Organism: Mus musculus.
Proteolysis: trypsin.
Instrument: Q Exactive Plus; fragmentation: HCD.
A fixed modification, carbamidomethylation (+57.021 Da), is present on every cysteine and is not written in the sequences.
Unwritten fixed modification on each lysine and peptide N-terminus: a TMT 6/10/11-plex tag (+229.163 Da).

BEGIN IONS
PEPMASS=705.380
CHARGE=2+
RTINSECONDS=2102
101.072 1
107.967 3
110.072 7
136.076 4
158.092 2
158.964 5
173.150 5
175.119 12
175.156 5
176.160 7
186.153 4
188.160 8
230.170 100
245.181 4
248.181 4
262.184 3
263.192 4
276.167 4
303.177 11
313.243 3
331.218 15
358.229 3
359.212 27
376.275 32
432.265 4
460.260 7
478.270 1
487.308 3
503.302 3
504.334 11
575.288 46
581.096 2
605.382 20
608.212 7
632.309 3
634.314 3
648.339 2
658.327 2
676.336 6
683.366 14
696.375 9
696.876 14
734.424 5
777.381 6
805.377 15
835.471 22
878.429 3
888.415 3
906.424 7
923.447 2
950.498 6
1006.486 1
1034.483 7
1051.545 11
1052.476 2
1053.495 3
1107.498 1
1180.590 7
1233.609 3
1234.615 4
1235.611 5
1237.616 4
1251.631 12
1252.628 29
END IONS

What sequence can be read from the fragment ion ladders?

Precursor neutral mass is 1408.745 Da (m/z 705.380, charge state 2+).

Beginning at water plus a proton (19.018), read the y ions from the C-terminus:
y1 376.275: +357.257 = K(+229.16)
y2 504.334: +128.059 = Q
y3 605.382: +101.048 = T
y4 734.424: +129.042 = E
y5 835.471: +101.047 = T
y6 950.498: +115.027 = D
y7 1051.545: +101.047 = T
Step from the final y ion to the whole peptide (MH+): 358.21 = E with the terminal +229.16

b ions, from the N-terminus, starting at a proton (1.007):
b1 359.212: +358.205 = E with the terminal +229.16
b2 460.260: +101.048 = T
b3 575.288: +115.028 = D
b4 676.336: +101.048 = T
b5 805.377: +129.041 = E
b6 906.424: +101.047 = T
b7 1034.483: +128.059 = Q
End of the b ladder to MH+ - H2O: 357.26 = K(+229.16)

The matching peptide is ETDTETQK; 1408.745 Da is its calculated mass.

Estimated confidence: 0.99
Fragment ions:
* 376.275 = y1 +K
* 504.334 = y2 +Q
* 605.382 = y3 +T
* 734.424 = y4 +E
* 835.471 = y5 +T
* 950.498 = y6 +D
* 1051.545 = y7 +T
* 359.212 = b1 +E
* 460.260 = b2 +T
* 575.288 = b3 +D
* 676.336 = b4 +T
* 805.377 = b5 +E
* 906.424 = b6 +T
* 1034.483 = b7 +Q
* 487.308 = y2-17
* 658.327 = b4-18
* 888.415 = b6-18
* 331.218 = a1
* 432.265 = a2
* 648.339 = a4
* 777.381 = a5
* 878.429 = a6
* 1006.486 = a7
* 696.375 = prec-18^2
* 101.072 = Imm-Q
* 230.170 = tag ion
* 696.876 = prec-18^2 isotope